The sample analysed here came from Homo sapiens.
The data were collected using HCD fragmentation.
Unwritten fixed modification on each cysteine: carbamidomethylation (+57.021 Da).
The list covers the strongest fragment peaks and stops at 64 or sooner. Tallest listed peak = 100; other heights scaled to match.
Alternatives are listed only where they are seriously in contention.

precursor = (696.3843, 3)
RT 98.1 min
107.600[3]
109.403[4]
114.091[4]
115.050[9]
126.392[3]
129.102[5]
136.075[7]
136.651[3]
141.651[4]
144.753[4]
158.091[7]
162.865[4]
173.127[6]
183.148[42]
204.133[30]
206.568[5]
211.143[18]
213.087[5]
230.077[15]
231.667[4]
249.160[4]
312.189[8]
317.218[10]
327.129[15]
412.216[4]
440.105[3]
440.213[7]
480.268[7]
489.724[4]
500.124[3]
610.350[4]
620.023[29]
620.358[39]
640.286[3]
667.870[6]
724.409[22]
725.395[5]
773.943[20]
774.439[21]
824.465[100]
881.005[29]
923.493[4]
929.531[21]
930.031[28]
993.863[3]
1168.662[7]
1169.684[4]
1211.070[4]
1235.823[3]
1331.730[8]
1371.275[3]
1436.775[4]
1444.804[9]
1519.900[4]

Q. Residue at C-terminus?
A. K, lysine.

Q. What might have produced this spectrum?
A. GGDPITVIDEIRDLLYIGK
Estimated confidence: 0.99

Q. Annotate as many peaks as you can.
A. {"204.133": "y2 +GK", "317.218": "y3 +I", "610.350": "y10++", "667.870": "y11++ +D", "724.409": "y12++ +I", "773.943": "y13++ +V", "824.465": "y14++ +T", "881.005": "y15++ +I", "929.531": "y16++ +P", "620.023": "y16+++", "115.050": "b2 +GG", "230.077": "b3 +D", "327.129": "b4 +P", "440.213": "b5 +I", "129.102": "y1-H2O", "412.216": "a5", "183.148": "internal PI-CO", "211.143": "internal PI", "213.087": "internal DP", "312.189": "internal PIT", "136.075": "immonium Y", "620.358": "y16+++ iso1", "774.439": "y13++ iso1", "930.031": "y16++ iso1"}